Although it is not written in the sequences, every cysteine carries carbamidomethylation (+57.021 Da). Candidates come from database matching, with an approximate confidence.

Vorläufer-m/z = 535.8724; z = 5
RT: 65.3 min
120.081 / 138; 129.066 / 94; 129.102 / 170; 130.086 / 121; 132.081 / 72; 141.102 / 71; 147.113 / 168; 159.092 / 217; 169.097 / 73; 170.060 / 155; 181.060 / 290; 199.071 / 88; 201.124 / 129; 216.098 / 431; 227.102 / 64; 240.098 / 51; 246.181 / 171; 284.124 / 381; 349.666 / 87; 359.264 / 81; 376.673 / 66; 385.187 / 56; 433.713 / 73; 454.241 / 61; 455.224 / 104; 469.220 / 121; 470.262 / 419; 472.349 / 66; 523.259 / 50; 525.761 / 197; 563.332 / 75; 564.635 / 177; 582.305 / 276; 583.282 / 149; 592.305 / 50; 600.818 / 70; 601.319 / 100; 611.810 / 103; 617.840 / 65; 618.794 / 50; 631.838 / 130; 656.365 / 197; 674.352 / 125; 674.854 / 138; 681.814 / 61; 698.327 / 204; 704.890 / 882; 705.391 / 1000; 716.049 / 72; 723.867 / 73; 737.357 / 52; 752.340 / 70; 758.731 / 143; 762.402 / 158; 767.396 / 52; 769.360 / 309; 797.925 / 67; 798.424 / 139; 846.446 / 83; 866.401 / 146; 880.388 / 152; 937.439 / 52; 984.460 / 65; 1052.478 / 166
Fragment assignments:
| m/z | ion |
|---|---|
| 147.11 | y1+ +K |
| 246.18 | y2+ +V |
| 359.26 | y3+ +L |
| 472.35 | y4+ +L |
| 563.33 | y9++ |
| 656.37 | y11++ +GE |
| 704.89 | y12++ +P |
| 470.26 | y12+++ |
| 762.40 | y13++ +D |
| 797.93 | y14++ +A |
| 846.45 | y15++ +P |
| 564.64 | y15+++ |
| 758.73 | y20+++ |
| 216.10 | b2+ +SQ |
| 984.46 | b8+ |
| 129.10 | y1-H2O+ |
| 130.09 | y1-NH3+ |
| 199.07 | b2-NH3+ |
| 284.12 | int. PAD |
| 454.24 | int. RPEA |
| 159.09 | W immonium |
| 705.39 | y12++ isotope |
Ranking:
- SQWERPEAPADPGEIRCSHLLVK - very strong, 99%
Elemental formula: C116H183N35O36S
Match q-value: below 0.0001
From protein: Peptidyl-prolyl cis-trans isomerase (LOC113499248, A0A7E5W5F6)
Position in protein: 35-57
Organism: Trichoplusia ni
Precursor neutral mass: 2674.326 Da

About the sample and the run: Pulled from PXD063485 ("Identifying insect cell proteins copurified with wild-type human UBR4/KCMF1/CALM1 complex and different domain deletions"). Species of origin: Trichoplusia ni. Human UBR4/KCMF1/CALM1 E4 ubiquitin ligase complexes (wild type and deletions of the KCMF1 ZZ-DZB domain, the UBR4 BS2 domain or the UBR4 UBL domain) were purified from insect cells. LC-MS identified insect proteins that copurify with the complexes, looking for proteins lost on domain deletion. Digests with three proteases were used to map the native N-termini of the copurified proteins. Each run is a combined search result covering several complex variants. Recorded for this sample: strain: High Five cells; material: purified recombinant human UBR4/KCMF1/CALM1 complex with copurified insect proteins; extract: HisTrap affinity and size-exclusion purification. Digestion protease: trypsin. Fragmentation by HCD; spectra measured on Orbitrap Exploris 480.